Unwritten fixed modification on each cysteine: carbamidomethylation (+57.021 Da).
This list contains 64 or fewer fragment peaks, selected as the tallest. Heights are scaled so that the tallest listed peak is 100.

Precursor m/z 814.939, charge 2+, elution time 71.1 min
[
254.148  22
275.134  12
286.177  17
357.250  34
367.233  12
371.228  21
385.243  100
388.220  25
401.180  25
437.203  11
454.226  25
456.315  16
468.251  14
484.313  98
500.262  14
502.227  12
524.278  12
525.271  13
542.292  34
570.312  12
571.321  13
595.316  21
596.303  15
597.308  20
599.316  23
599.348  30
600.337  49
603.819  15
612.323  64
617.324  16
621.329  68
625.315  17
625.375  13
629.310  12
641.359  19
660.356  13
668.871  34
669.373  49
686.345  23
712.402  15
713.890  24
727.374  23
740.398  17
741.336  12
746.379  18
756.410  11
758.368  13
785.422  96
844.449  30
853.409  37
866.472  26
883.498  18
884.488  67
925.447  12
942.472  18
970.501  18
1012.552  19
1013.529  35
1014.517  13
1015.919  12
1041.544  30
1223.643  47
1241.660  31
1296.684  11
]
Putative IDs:
#1 VTALVN(deam)WVQQTLAAN | 0.98
Modifications: deamidation on N6 | Calculated monoisotopic mass: 1627.8570 Da | Backbone bonds with an ion: 8 of 14 | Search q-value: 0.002 | Protein match: Chymotrypsinogen A (P00766) | Residues: 231-245 | Stretches of unproven order: V1-L4, Q10-T11, A13-N15
Interpreted peaks:
b3-H2O 254.15
y3 275.13
TAL internal 286.18
a4 357.25
b4-H2O 367.23
b4 385.24
y4 388.22
VN(deam)W internal 401.18
a5 456.32
b5 484.31
y6-H2O 599.32
b6 599.35
y6 617.32
y7-H2O 727.37
b7 785.42
y8 844.45
b8-H2O 866.47
b8 884.49
b9 1012.55
b11-H2O 1223.64
b11 1241.66

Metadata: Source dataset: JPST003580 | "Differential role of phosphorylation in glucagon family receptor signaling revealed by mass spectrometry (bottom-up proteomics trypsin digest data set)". The analysed material came from Homo sapiens. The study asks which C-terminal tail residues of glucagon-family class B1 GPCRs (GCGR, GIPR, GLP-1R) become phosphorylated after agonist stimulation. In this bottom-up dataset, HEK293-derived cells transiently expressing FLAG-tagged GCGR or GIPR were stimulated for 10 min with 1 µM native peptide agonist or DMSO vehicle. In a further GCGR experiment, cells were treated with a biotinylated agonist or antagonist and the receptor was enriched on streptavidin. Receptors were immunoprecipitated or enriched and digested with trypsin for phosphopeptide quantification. The sample: strain: FreeStyle 293-F; material: cells; treatment: glucagon (1-29); dose: 1 µM; time: 10 min. Digestion: trypsin.